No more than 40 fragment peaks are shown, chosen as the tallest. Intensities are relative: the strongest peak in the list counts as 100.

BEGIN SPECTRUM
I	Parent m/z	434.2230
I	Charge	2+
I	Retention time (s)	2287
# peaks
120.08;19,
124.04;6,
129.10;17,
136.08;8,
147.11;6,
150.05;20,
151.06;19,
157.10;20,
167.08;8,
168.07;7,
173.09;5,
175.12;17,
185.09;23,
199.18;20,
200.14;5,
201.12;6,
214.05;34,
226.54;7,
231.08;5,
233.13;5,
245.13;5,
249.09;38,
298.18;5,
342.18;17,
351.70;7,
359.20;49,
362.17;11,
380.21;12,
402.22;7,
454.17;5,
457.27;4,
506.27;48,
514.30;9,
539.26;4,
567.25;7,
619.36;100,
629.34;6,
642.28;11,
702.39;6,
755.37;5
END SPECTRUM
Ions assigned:
175.12  y1
359.20  y3
506.27  y4
619.36  y5
249.09  b2
362.17  b3
245.13  y2-NH3
342.18  y3-NH3
702.39  y6-CH4SO
185.09  b2-CH4SO
231.08  b2-H2O
298.18  b3-CH4SO
402.22  p-CH4SO²⁺
120.08  imm F
Suggested sequence: TM(ox)LFPSR 99%
PTMs: oxidation on M2
Chemical formula: C38H62N10O11S
Calculated monoisotopic mass: 866.4320 Da
Explained intensity: 57%
Residues whose order the peaks leave open: T1-M2, P5-S6

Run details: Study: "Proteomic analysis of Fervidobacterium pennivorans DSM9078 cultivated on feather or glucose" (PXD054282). Derived from Fervidobacterium pennivorans DSM 9078. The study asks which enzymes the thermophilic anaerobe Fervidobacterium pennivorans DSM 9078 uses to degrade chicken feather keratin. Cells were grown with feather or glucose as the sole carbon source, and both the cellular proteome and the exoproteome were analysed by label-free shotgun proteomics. Sample conditions: strain: DSM 9078; genome: CP003260. The peptides result from digestion with trypsin. Acquired on Orbitrap Exploris 480.